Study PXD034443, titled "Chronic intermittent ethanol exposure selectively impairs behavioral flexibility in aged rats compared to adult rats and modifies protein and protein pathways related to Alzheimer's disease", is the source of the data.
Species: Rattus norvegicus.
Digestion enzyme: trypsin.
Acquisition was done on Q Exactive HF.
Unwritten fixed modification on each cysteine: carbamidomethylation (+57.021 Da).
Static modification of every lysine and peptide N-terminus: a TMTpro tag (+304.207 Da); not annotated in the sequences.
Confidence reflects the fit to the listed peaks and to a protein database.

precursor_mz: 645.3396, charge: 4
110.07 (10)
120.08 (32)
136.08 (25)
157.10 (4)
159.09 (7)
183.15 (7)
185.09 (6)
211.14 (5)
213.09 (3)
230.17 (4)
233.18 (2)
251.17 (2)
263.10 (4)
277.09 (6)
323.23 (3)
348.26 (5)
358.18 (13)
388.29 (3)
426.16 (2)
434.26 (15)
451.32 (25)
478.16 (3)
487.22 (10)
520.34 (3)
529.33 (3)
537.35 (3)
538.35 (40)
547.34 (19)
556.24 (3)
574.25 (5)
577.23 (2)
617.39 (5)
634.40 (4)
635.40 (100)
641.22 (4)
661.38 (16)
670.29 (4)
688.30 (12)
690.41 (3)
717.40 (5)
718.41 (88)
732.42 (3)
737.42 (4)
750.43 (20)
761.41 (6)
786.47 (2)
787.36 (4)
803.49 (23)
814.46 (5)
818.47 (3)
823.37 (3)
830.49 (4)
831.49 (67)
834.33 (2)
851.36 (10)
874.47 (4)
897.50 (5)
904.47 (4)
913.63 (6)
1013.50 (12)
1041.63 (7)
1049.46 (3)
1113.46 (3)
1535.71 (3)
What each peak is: {"451.32": "y1+", "538.35": "y2+", "635.40": "y3+", "750.43": "y4+", "897.50": "y5+", "434.26": "b1+", "547.34": "b2+", "661.38": "b3+", "718.41": "b4+", "831.49": "b5+", "1041.63": "b7+", "520.34": "y2-H2O+", "617.39": "y3-H2O+", "732.42": "y4-H2O+", "529.33": "b2-H2O+", "814.46": "b5-NH3+", "690.41": "a4+", "803.49": "a5+", "157.10": "int(PS-CO)", "183.15": "int(LP-CO)", "185.09": "int(PS)", "211.14": "int(LP)", "213.09": "int(DP)", "263.10": "int(FD)", "277.09": "int(M[Oxidation]E)", "358.18": "int(PIM[Oxidation])", "426.16": "int(YFD)", "478.16": "int(M[Oxidation]ESN)", "487.22": "int(PIM[Oxidation]E)", "574.25": "int(PIM[Oxidation]ES)", "688.30": "int(PIM[Oxidation]ESN)", "120.08": "Imm-F", "136.08": "Imm-Y"}
Possible peptides:
* ELNGLPIM[Oxidation]ESNYFDPSK (0.99)
Chemical formula: C103[13C]14H182N22[15N]4O36S
Mass error: +0.4 ppm
Explained intensity: 81%
Cleavages seen: 11 of 16
From protein: NADH dehydrogenase [ubiquinone] 1 beta subcomplex subunit 11, mitochondrial (Ndufb11, A6JZT7)
Observed mass: 2577.329 Da